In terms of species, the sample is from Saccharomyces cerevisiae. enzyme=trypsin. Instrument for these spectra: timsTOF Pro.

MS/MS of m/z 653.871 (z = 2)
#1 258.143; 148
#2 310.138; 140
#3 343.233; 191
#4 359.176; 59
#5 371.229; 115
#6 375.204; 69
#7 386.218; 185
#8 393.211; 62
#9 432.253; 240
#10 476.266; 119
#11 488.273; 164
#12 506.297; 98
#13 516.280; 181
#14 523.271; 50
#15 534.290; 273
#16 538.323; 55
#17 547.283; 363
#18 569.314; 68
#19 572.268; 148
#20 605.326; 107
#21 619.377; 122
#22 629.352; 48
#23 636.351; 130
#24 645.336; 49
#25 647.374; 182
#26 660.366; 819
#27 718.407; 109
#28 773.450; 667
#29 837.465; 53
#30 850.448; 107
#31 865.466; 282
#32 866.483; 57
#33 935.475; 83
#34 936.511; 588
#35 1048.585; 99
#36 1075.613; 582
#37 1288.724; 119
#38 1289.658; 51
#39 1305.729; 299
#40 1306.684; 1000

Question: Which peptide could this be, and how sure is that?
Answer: LGSLYIIDSIGR 99%

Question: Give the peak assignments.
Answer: 432.253 [y4] | 547.283 [y5] | 660.366 [y6] | 773.450 [y7] | 936.511 [y8] | 258.143 [b3] | 371.229 [b4] | 534.290 [b5] | 647.374 [b6] | 1075.613 [b10] | 516.280 [b5-H2O] | 343.233 [a4] | 506.297 [a5] | 619.377 [a6]

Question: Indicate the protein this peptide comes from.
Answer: Protein NRD1 (NRD1, P53617), residues 63 to 74.

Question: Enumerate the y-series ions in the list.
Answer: y4, y5, y6, y7 and y8.

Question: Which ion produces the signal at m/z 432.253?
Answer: Identity of m/z 432.253: y4 - the last 4 residues (SIGR), charge 1+.